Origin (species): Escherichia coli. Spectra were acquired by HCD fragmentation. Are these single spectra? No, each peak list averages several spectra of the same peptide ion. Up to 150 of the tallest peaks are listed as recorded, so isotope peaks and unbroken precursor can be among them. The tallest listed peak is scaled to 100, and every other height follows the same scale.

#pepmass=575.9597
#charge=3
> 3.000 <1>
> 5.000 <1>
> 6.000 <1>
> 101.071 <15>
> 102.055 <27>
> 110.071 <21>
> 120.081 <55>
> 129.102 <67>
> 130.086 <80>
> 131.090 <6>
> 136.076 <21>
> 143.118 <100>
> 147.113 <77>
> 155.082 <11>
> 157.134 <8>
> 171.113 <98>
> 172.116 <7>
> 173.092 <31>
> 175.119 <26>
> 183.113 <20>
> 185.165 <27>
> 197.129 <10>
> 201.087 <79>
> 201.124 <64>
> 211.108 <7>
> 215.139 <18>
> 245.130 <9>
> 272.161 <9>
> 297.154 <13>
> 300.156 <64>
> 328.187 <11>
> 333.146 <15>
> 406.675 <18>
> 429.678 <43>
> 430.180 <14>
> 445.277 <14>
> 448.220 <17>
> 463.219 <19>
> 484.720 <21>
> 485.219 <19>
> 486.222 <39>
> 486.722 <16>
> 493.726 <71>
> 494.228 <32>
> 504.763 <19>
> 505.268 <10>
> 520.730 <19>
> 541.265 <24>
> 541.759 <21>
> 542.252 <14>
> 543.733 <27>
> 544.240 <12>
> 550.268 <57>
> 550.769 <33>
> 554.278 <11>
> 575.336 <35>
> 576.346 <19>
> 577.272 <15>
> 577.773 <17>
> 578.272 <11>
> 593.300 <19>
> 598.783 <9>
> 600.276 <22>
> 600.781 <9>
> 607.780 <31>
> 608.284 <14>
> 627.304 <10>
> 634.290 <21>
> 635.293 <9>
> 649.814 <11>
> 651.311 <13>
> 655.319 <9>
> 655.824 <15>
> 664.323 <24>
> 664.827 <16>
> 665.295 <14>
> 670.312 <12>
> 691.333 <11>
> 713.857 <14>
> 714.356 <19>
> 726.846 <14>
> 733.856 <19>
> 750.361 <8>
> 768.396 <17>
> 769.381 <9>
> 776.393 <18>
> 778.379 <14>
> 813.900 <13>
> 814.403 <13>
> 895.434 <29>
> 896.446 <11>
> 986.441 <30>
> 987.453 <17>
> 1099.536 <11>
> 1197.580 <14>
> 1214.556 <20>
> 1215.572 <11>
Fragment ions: 986.441 y9; 493.726 y9^2; 1099.536 y10; 550.268 y10^2; 1214.556 y11; 607.780 y11^2; 664.323 y12^2; 713.857 y13^2; 778.379 y14^2; 813.900 y15^2; 171.113 b2; 300.156 b3; 541.759 y10-17^2; 598.783 y11-18^2; 655.319 y12-18^2; 769.381 y14-18^2; 143.118 a2; 272.161 a3; 328.187 internal-VID; 102.055 immonium E; 120.081 immonium F; 172.116 b2 M+1; 494.228 y9^2 M+1; 542.252 y10-17^2 M+1; 550.769 y10^2 M+1; 608.284 y11^2 M+1; 664.827 y12^2 M+1; 714.356 y13^2 M+1; 814.403 y15^2 M+1; 987.453 y9 M+1; 1215.572 y11 M+1
Proposed peptide: VAEVIDIPFC[Carbamidomethyl]VAGGIK, carrying a potassium ion in place of a proton (+37.956 Da) at an undetermined site
Match probability: 90%
Protein: Imidazole glycerol phosphate synthase subunit HisF (hisF, P60664)
Residues: 69-84
Organism: Escherichia coli